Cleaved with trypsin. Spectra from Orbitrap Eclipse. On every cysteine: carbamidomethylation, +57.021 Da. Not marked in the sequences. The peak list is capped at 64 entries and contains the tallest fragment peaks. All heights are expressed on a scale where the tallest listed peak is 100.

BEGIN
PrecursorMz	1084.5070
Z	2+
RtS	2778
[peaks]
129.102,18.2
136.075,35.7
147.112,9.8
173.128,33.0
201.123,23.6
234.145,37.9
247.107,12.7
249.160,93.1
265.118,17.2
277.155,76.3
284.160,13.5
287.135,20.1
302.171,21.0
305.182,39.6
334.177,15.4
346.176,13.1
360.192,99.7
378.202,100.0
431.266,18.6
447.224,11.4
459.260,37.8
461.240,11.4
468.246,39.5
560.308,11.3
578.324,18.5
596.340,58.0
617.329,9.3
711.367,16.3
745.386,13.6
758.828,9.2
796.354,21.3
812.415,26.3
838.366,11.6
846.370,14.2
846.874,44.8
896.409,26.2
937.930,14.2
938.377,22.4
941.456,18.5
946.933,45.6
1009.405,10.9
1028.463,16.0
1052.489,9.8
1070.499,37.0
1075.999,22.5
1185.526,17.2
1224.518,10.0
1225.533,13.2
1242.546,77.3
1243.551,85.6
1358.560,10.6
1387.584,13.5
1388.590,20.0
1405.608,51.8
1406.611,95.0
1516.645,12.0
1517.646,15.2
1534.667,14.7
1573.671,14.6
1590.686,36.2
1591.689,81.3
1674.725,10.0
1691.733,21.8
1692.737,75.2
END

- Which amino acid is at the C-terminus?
  Lysine, K.

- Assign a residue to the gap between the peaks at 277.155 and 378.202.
  The distance between the peaks is 101.047, which fits the residue mass of threonine (T), 101.048.

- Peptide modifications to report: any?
  Modifications to report: none.

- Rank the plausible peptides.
  LYTVTGQYGDEETDKYASK - 0.99

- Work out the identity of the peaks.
  129.10 y1-H2O
136.08 imm. Y
147.11 y1
173.13 internal TV-CO
201.12 internal TV
234.15 y2
247.11 internal YT-H2O
249.16 a2
265.12 internal YT
277.16 b2
284.16 internal TVT-H2O
287.14 internal TGQ
302.17 internal TVT
305.18 y3
360.19 b3-H2O
378.20 b3
459.26 b4-H2O
468.25 y4
560.31 b5-H2O
578.32 b5
596.34 y5
617.33 b6-H2O
711.37 y6
745.39 b7-H2O
758.83 y13-NH3^2
812.42 y7
846.37 y15^2
941.46 y8
1052.49 y9-H2O
1070.50 y9
1076.00 parent-NH3^2
1185.53 y10
1242.55 y11
1243.55 y11 M+1
1388.59 y12-NH3
1405.61 y12
1516.65 y13-NH3
1517.65 y13-NH3 M+1
1573.67 y14-NH3
1590.69 y14
1674.73 y15-NH3
1691.73 y15

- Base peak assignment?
  The ion observed at m/z 378.202 is b3. It represents the first 3 residues (LYT), charge 1+.

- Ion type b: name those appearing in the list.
  b2, b3 and b5.

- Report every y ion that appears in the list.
  y1, y2, y3, y4, y5, y6, y7, y8, y9, y10, y11, y12, y14 and y15.

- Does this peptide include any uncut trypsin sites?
  1 in total, after K15.